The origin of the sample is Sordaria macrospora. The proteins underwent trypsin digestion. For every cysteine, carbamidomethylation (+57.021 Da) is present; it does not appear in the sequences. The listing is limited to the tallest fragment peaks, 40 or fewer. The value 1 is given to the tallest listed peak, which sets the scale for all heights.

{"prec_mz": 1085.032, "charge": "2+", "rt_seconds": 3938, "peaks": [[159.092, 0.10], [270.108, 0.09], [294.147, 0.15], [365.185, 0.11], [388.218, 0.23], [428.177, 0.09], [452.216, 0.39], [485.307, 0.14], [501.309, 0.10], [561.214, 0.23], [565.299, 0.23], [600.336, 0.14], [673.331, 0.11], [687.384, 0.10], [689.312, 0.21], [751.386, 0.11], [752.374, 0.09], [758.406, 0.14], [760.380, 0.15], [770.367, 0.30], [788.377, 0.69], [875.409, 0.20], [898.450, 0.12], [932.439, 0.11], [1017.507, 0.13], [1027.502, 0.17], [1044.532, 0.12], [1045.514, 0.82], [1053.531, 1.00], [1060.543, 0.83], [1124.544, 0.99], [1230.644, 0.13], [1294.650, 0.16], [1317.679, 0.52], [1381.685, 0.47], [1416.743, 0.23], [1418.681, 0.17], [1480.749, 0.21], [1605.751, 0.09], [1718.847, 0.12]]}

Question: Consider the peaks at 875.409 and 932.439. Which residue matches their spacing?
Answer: The two peaks differ by 57.030; this matches glycine (G), residue mass 57.021.

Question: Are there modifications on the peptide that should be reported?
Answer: Yes, record oxidation on M19.

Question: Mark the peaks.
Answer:
  294.147 y2 +M[Oxidation]K
  365.185 y3 +A
  452.216 y4 +S
  565.299 y5 +L
  751.386 y6 +W
  898.450 y7 +F
  1124.544 y9 +PE
  1294.650 y11 +GI
  1381.685 y12 +S
  1480.749 y13 +V
  561.214 b6
  689.312 b7 +K
  788.377 b8 +V
  875.409 b9 +S
  932.439 b10 +G
  1045.514 b11 +I
  1418.681 b14 +PEF
  388.218 y4-CH4SO
  687.384 y6-CH4SO
  1060.543 y9-CH4SO
  1230.644 y11-CH4SO
  1317.679 y12-CH4SO
  1416.743 y13-CH4SO
  270.108 b3-H2O
  428.177 b5-H2O
  770.367 b8-H2O
  760.380 a8
  673.331 internal PEFWL
  159.092 W immonium

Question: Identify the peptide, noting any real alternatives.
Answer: ASESADKVSGIPEFWLSAM[Oxidation]K
Conf.: 0.99